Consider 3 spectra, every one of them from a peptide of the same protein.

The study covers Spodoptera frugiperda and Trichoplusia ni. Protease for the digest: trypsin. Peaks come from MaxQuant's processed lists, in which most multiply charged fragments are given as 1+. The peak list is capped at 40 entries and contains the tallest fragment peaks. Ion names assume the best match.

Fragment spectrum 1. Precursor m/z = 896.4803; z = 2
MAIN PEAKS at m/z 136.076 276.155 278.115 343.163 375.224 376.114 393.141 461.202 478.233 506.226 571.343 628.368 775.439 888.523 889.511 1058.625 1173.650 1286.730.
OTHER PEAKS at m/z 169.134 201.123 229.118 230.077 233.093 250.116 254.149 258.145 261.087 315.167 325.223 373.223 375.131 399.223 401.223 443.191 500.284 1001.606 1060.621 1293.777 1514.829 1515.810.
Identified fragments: 276.16: y2 | 375.22: y3 | 571.34: y5 | 628.37: y6 | 775.44: y7 | 888.52: y8 | 1001.61: y9 | 1058.63: y10 | 1173.65: y11 | 1286.73: y12 | 1514.83: y14 | 278.12: b2 | 393.14: b3 | 506.23: b4 | 258.15: y2-H2O | 261.09: b2-NH3 | 375.13: b3-H2O | 376.11: b3-NH3 | 250.12: a2 | 478.23: a4 | 201.12: DI-CO internal | 229.12: DI internal | 230.08: ND internal | 254.15: GPV internal | 343.16: NDI internal | 399.22: ILDG internal | 136.08: Y immonium
Proposed peptide: YNDILDGILFGPVVEK, 99%

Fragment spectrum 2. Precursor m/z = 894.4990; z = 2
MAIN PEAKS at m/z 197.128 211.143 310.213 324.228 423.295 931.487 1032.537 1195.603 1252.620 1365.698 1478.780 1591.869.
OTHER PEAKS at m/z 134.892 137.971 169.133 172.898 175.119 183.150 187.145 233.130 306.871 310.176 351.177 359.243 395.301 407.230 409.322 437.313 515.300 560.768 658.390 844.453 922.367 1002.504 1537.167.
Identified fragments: 175.12: y1 | 359.24: y3 | 658.39: y6 | 844.45: y8 | 931.49: y9 | 1032.54: y10 | 1195.60: y11 | 1252.62: y12 | 1365.70: y13 | 1478.78: y14 | 1591.87: y15 | 197.13: b2 | 310.21: b3 | 423.30: b4 | 169.13: a2 | 395.30: a4 | 183.15: PL-CO internal | 211.14: PL internal | 324.23: PLI internal | 437.31: PLIL internal
Proposed peptide: VPLILGYTSGEGIEIAR, 99%

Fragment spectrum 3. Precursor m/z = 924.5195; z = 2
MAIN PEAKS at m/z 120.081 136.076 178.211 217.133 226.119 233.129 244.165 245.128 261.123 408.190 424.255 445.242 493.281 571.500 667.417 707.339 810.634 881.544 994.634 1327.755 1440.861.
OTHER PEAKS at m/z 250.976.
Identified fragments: 244.17: y2 | 667.42: y7 | 881.54: y9 | 994.63: y10 | 1327.76: y13 | 1440.86: y14 | 245.13: b2 | 408.19: b3 | 707.34: b6 | 217.13: a2 | 226.12: PGA internal | 233.13: PY-CO internal | 261.12: PY internal | 424.26: PGAVV internal | 445.24: PYIA internal | 120.08: F immonium | 136.08: Y immonium
Proposed peptide: FPYIADFILTPGAVVPK, 99%

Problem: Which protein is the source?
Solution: Carboxylic ester hydrolase (LOC113497344, A0A7E5VX24, Trichoplusia ni).

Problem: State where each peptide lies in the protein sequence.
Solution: YNDILDGILFGPVVEK (295-310), VPLILGYTSGEGIEIAR (335-351), FPYIADFILTPGAVVPK (353-369).

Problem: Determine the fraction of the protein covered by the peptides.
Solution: 50 of 554 residues; coverage 9%.